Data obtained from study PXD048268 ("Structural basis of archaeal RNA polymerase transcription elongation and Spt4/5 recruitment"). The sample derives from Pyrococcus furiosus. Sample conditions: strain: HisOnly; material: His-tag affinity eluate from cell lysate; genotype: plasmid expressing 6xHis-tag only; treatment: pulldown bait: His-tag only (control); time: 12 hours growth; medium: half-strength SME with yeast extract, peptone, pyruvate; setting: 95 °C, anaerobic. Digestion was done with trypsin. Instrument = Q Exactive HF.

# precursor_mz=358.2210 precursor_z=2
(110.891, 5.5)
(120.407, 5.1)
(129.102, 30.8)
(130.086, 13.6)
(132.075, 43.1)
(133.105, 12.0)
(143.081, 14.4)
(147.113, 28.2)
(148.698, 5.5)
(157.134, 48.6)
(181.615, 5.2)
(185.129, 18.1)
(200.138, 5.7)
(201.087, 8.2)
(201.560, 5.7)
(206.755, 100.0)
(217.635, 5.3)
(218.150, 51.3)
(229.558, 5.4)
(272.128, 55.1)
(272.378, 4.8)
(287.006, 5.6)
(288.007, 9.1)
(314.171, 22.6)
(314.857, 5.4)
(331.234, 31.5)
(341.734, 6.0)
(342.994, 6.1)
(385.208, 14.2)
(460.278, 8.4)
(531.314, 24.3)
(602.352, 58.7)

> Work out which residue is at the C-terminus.
It is lysine (K).

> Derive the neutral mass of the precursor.
714.427 Da = 2 × (m/z − 1.00728).

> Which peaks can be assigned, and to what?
[(602.352, "y(6)"), (218.150, "y(2)"), (157.134, "a(2)"), (331.234, "y(3)"), (129.102, "y(1)-H2O"), (147.113, "y(1)"), (531.314, "y(5)"), (314.171, "int. AEI"), (185.129, "b(2)"), (143.081, "int. AA"), (385.208, "b(4)"), (130.086, "y(1)-NH3"), (460.278, "y(4)"), (201.087, "int. AE"), (200.138, "y(2)-H2O")]

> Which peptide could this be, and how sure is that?
IAAEIAK [0.99]

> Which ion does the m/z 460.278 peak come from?
The ion y(4) accounts for m/z 460.278: the last 4 residues (EIAK), charge 1+.

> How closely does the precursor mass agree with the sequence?
Expected m/z 358.2211; deviation -0.2 ppm.

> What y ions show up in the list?
y1, y2, y3, y4, y5 and y6.